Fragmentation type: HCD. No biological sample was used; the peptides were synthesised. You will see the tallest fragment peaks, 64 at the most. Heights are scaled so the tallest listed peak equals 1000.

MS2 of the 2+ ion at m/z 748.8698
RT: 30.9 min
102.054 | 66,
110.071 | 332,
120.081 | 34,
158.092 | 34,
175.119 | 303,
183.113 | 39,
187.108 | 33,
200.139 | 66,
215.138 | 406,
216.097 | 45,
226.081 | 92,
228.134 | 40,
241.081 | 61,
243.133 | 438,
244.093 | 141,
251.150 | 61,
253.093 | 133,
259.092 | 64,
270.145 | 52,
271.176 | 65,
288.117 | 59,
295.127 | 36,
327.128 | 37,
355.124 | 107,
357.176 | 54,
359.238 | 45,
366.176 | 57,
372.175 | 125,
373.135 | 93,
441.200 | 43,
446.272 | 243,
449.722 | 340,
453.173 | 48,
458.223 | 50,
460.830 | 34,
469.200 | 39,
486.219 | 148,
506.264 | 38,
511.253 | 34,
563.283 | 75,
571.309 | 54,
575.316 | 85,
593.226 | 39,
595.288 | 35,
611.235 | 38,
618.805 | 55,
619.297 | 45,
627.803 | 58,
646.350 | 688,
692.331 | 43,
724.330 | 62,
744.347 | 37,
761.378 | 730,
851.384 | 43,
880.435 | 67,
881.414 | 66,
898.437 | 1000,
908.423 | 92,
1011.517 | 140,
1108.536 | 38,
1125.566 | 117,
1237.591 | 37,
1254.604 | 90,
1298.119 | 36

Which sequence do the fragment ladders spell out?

Neutral precursor mass: 1495.725 Da, from m/z 748.8698 at charge 2+.

y series, reading in from the C-terminus, initial value water plus a proton (19.018):
y1 175.119: +156.101 = R
y3 359.238: +184.119 = a gap that may be A + L/I (this step gives no order)
y4 446.272: +87.034 = S
y5 575.316: +129.044 = E
y6 646.350: +71.034 = A
y7 761.378: +115.028 = D
y8 898.437: +137.059 = H
y9 1011.517: +113.080 = L/I
y10 1125.566: +114.049 = N
y11 1254.604: +129.038 = E
Step from the last y ion to MH+: 242.13 = a gap that may be E + L/I, or K + N (this step gives no order)

The b series goes from the N-terminus, and its starting value is a proton (1.007):
b2 243.133: +242.126 = a gap that may be E + L/I, or K + N (this step gives no order)
b3 372.175: +129.042 = E
b4 486.219: +114.044 = N
b(n) 851.384: +365.165 = a gap that this step does not resolve

Partial sequence: [gap 242.126]ENLHDAES[gap 184.119]R. Read L as L or I.

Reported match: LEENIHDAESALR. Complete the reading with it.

LE weighs 242.127, for the gap of 242.126.
AL weighs 184.121, for the gap of 184.119.
Peptide mass: 1495.727 Da (calculated).

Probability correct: 99%
Ions assigned: Imm-E at 102.054, Imm-H at 110.071, y1-NH3 at 158.092, y1 at 175.119, NI-CO internal at 200.139, a2 at 215.138, EN-CO internal at 216.097, EN-H2O internal at 226.081, NI internal at 228.134, EE-H2O internal at 241.081, b2 at 243.133, EN internal at 244.093, IH internal at 251.150, HD internal at 253.093, EE internal at 259.092, y2-NH3 at 271.176, AES internal at 288.117, EEN-H2O internal at 355.124, ENI internal at 357.176, y3 at 359.238, IHD internal at 366.176, b3 at 372.175, EEN internal at 373.135, y4 at 446.272, y8(2+) at 449.722, HDAE internal at 453.173, a4 at 458.223, b4 at 486.219, y9(2+) at 506.264, y10(2+) at 563.283, y5 at 575.316, y11-H2O(2+) at 618.805, y11-NH3(2+) at 619.297, y11(2+) at 627.803, y6 at 646.350, y12(2+) at 692.331, y7-NH3 at 744.347, y7 at 761.378, b7 at 851.384, y8-NH3 at 881.414, y8 at 898.437, y9 at 1011.517, y10-NH3 at 1108.536, y10 at 1125.566, y11 at 1254.604